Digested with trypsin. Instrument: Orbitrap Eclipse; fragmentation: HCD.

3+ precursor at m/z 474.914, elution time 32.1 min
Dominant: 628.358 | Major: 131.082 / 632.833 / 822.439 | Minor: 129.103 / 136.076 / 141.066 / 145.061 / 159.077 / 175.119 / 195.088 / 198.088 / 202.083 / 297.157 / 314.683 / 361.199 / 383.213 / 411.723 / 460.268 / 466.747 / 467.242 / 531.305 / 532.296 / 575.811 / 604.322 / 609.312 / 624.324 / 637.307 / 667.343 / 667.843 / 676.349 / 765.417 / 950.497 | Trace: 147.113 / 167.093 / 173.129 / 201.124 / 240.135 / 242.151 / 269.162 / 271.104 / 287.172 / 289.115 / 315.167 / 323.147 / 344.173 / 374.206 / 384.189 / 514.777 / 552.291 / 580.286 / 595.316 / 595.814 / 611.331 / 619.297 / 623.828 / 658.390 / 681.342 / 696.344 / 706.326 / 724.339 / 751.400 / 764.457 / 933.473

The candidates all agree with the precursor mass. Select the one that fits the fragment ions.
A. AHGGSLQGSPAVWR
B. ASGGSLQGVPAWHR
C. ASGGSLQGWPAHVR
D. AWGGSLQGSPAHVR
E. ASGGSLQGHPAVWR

Choice E (ASGGSLQGHPAVWR). Matched b and y ions stand at 8 for A, 12 for B, 12 for C, 2 for D and 17 for E.

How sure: firm, 99%
Peak annotations: 131.082 = a2, 141.066 = b2-H2O, 145.061 = int SG, 159.077 = b2, 167.093 = int GH-CO, 173.129 = int SL-CO, 175.119 = y1, 195.088 = int GH, 198.088 = b3-H2O, 201.124 = int SL, 202.083 = int SGG, 242.151 = int LQ, 289.115 = int SGGS, 314.683 = y5^2, 315.167 = int GGSL, 323.147 = int QGH, 344.173 = y2-NH3, 361.199 = y2, 383.213 = y6^2, 411.723 = y7^2, 460.268 = y3, 467.242 = y8-NH3^2, 531.305 = y4, 532.296 = y9^2, 575.811 = y10^2, 595.316 = y11-H2O^2, 595.814 = y11-NH3^2, 604.322 = y11^2, 611.331 = y5-NH3, 623.828 = y12-H2O^2, 624.324 = y12-NH3^2, 628.358 = y5, 632.833 = y12^2, 667.343 = y13-H2O^2, 667.843 = y13-H2O^2+i, 676.349 = y13^2, 765.417 = y6, 822.439 = y7, 933.473 = y8-NH3, 950.497 = y8